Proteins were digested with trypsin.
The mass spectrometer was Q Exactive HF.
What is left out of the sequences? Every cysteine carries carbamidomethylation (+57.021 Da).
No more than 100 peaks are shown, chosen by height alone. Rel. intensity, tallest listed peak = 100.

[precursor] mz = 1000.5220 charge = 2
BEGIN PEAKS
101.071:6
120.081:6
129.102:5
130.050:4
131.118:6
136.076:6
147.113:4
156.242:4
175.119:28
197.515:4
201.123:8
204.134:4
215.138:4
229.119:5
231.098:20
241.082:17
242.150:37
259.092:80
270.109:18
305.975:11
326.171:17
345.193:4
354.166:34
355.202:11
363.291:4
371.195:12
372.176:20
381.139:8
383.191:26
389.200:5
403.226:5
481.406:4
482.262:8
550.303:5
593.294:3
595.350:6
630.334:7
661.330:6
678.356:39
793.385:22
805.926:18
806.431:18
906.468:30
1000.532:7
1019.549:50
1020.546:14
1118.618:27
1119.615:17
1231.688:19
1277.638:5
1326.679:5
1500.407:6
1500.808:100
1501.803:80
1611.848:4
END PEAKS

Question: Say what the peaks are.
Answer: 175.119: y1 +R | 403.226: y3 +ID | 550.303: y4 +F | 678.356: y5 +Q | 793.385: y6 +D | 906.468: y7 +I | 1019.549: y8 +I | 1118.618: y9 +V | 1500.808: y13 | 259.092: b2 +EE | 372.176: b3 +I | 661.330: y5-NH3 | 1611.848: y14-NH3 | 805.926: y14-H2O^2 | 241.082: b2-H2O | 354.166: b3-H2O | 231.098: a2 | 201.123: int(DI-CO) | 229.119: int(DI) | 242.150: int(IQ) | 270.109: int(PGD) | 371.195: int(EIQ) | 383.191: int(PGDI) | 482.262: int(PGDIV) | 101.071: imm(Q) | 120.081: imm(F) | 806.431: y14-H2O^2 13C | 1020.546: y8 13C | 1119.615: y9 13C | 1501.803: y13 13C

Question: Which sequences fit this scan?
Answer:
#1 EEIQPGDIVIIDQFIDR - 99%

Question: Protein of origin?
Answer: S-methyl-5'-thioadenosine phosphorylase (MTAP, Q13126), residues 100 to 116.

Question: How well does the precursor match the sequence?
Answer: The theoretical value, m/z 1000.5204, yields a relative error of +1.6 ppm.

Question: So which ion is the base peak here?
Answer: m/z 1500.808 is identified as y13, representing the last 13 residues (PGDIVIIDQFIDR), charge 1+.

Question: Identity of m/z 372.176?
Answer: The ion b3 accounts for m/z 372.176: the first 3 residues (EEI), charge 1+.